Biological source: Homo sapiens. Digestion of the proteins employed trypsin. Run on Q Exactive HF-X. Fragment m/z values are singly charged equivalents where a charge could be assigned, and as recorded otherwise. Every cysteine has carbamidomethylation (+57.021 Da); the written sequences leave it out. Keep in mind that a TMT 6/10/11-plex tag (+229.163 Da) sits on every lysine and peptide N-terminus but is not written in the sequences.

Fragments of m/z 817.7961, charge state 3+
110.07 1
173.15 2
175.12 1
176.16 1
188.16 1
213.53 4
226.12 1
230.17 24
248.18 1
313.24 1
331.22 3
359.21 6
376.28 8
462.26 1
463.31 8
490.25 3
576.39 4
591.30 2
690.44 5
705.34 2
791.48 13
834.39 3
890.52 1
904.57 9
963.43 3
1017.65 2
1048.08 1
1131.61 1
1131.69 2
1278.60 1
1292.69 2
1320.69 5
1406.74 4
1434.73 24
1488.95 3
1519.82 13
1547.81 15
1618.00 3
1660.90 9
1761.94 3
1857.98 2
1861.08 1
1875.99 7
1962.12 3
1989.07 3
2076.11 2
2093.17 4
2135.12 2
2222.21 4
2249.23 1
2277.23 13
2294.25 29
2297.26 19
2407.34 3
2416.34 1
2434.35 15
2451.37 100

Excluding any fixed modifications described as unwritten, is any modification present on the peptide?
The answer is no.

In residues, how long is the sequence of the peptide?
The peptide is 15 residues long.

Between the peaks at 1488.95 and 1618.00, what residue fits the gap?
Subtraction gives 129.05, which matches the residue mass of glutamate (E) (129.04).

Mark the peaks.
{"y1 +K": 376.28, "y2 +S": 463.31, "y3 +L": 576.39, "y4 +N": 690.44, "y5 +T": 791.48, "y6 +I": 904.57, "y7 +I": 1017.65, "y8 +N": 1131.69, "y9 +K": 1488.95, "y10 +E": 1618.00, "y12 +NE": 1861.08, "y13 +T": 1962.12, "y14 +M": 2093.17, "b1 +E": 359.21, "b2 +M": 490.25, "b3 +T": 591.30, "b4 +N": 705.34, "b5 +E": 834.39, "b6 +E": 963.43, "b7 +K": 1320.69, "b8 +N": 1434.73, "b9 +I": 1547.81, "b10 +I": 1660.90, "b11 +T": 1761.94, "b12 +N": 1875.99, "b13 +L": 1989.07, "b14 +S": 2076.11, "b12-H2O": 1857.98, "a1": 331.22, "a2": 462.26, "a7": 1292.69, "a8": 1406.74, "a9": 1519.82, "precursor": 2451.37, "cleaved tag": 230.17}

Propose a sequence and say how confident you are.
EMTNEEKNIITNLSK
ID confidence: 99%

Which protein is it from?
DNA topoisomerase 1 (TOP1, P11387), residues 285 to 299.

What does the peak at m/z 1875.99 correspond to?
m/z 1875.99 represents b12, namely the first 12 residues (EMTNEEKNIITN), charge 1+.